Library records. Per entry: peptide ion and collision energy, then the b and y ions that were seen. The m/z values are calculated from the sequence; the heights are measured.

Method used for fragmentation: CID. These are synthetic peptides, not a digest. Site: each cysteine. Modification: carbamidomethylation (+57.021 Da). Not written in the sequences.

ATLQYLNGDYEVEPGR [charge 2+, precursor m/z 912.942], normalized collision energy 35
286.176 1 b3
329.193 66 y3
414.235 4 b4
458.236 60 y4
482.722 1 y8++
511.233 1 y9++
557.304 20 y5
568.254 1 y10++
577.298 8 b5
624.796 1 y11++
686.347 22 y6
690.382 14 b6
706.328 1 y12++
770.357 13 y13++
804.425 13 b7
826.899 14 y14++
849.410 20 y7
861.446 5 b8
877.423 1 y15++
964.437 11 y8
976.473 10 b9
1021.458 55 y9
1135.501 72 y10
1139.537 11 b10
1248.585 44 y11
1268.579 16 b11
1367.648 64 b12
1411.649 33 y12
1496.690 100 b13
1539.707 3 y13
1593.743 1 b14
1650.765 2 b15
1652.792 1 y14

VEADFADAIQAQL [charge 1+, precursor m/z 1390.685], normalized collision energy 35
415.182 1 b4
459.256 2 y4
562.251 1 b5
572.340 2 y5
633.288 10 b6
643.377 4 y6
748.315 5 b7
758.404 3 y7
819.352 22 b8
829.441 3 y8
932.436 72 b9
976.510 4 y9
1060.495 43 b10
1091.537 4 y10
1131.532 100 b11
1162.574 9 y11
1259.590 96 b12
1291.616 1 y12

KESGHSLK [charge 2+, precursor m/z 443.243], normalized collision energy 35
147.113 21 y1
258.145 3 b2
260.197 3 y2
271.158 18 y5++
345.177 14 b3
347.229 3 y3
370.190 5 b7++
379.196 50 y7++
484.288 1 y4
539.257 1 b5
541.309 42 y5
626.289 1 b6
628.341 1 y6
739.373 100 b7
757.384 47 y7